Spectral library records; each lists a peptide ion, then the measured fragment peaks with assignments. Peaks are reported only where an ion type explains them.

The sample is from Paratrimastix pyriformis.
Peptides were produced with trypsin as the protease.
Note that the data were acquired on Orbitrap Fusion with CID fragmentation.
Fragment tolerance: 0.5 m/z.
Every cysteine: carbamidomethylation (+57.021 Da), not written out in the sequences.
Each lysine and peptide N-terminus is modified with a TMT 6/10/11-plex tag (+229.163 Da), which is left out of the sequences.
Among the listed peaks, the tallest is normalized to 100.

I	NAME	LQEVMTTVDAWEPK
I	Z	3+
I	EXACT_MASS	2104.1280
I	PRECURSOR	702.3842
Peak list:
- (376.34 3) y1
- (394.78 3) y4^2
- (473.29 100) y2
- (474.23 11) y2 isotope
- (507.83 8) b7-H2O^2
- (516.79 3) b7^2
- (557.29 22) b8-H2O^2
- (566.40 9) b8^2
- (584.27 2) y3-H2O
- (600.41 5) b3
- (601.24 2) b3 isotope
- (602.31 28) y3
- (603.43 2) y3 isotope
- (623.75 11) b9^2
- (659.37 50) b10^2
- (752.46 57) b11^2
- (788.47 18) y4
- (807.95 3) b12-H2O^2
- (817.00 49) b12^2
- (830.41 7) b5
- (931.49 6) b6
- (974.46 7) y6
- (975.58 1) y6 isotope
- (1032.51 3) b7
- (1131.76 11) b8
- (1132.71 1) b8 isotope
- (1246.69 4) b9
- (1317.84 16) b10
- (1318.79 2) b10 isotope
END
Match confidence: 99%